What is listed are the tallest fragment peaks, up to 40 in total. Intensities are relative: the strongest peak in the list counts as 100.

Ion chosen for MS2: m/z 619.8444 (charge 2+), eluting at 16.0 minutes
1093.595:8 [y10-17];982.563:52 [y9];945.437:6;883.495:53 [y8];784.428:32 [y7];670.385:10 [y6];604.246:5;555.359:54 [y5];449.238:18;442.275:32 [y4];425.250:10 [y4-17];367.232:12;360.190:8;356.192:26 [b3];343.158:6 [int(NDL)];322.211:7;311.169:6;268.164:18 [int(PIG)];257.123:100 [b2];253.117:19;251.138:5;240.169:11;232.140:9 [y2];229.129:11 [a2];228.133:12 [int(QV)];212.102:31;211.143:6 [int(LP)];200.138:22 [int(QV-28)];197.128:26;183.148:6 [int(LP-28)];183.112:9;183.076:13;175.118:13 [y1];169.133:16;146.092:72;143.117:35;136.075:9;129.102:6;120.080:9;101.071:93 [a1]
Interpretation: [Carbamidomethyl]-AQVVNDLPIGR
Conf.: 75%
Neutral mass: 1237.674 Da

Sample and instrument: The protease used was trypsin. Setup: Q Exactive HF, HCD.